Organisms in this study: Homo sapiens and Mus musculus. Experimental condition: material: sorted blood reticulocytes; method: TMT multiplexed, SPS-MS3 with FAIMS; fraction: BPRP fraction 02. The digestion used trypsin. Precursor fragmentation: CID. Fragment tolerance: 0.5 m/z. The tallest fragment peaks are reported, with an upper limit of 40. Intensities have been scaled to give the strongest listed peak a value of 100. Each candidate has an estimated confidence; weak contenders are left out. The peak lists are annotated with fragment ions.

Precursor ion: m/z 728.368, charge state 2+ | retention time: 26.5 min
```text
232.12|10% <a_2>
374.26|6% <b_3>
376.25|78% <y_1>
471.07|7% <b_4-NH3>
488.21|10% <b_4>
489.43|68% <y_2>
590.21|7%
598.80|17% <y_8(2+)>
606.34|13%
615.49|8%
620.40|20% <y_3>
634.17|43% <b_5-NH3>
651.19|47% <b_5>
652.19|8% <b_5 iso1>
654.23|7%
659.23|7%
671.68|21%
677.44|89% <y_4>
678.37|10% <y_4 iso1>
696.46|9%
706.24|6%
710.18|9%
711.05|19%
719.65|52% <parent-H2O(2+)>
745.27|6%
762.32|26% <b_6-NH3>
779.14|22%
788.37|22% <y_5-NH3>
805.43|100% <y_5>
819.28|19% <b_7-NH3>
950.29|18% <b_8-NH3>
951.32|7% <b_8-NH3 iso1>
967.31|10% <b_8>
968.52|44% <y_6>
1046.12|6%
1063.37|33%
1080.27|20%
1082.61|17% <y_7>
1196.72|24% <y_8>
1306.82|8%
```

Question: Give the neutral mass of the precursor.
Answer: Take the m/z, subtract 1.00728, multiply what remains by 2, and you get 1454.721 Da.

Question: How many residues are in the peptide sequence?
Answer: Its length is 10 residues.

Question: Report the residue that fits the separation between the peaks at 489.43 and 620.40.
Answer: The gap equals 130.97 and corresponds to methionine (M), which has a residue mass of 131.04.

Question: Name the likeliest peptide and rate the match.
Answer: C(cam)VNNYQGMLK(tmt)
Certainty: 99%

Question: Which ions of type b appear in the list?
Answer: b3, b4, b5 and b8.

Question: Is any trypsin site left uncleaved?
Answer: None present.

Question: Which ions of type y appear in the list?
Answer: y1, y2, y3, y4, y5, y6, y7 and y8.